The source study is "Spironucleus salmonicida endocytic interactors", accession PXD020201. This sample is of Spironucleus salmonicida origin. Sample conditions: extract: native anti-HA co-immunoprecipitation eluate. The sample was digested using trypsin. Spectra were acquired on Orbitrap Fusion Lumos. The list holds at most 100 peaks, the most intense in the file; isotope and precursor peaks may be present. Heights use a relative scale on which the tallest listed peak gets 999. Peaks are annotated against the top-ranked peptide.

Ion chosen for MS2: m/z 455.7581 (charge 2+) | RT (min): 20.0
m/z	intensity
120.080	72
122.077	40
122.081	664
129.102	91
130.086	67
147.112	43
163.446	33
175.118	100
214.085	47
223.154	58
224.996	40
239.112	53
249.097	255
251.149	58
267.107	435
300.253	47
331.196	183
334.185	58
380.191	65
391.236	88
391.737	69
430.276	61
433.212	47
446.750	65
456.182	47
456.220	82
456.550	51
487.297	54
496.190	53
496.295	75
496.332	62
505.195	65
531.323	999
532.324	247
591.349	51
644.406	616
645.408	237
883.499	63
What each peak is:
y_1 +R 175.118
y_4 +VGV 430.276
y_5 +T 531.323
y_6 +I 644.406
y_7^2 +H 391.236
b_2 +(+42.01)-SH 267.107
b_3 +I 380.191
b_2-18 249.097
a_2 239.112
parent-18^2 446.750
internal HI-28 223.154
internal HI 251.149
y_7^2 M+1 391.737
y_5 M+1 532.324
y_6 M+1 645.408
Candidate peptides: {"(+42.01)-SHITVGVR": "firm"}
Mods: acetylation on the N-terminus | Chemical formula: C39H67N13O12 | Monoisotopic mass: 909.5032 Da | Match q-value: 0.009 | Source protein: Kinesin-16 (SS50377_14521, V6LPB5) | Protein's organism: Spironucleus salmonicida | Measured neutral mass: 909.502 Da | Order not fixed by the main ion series: V5-V7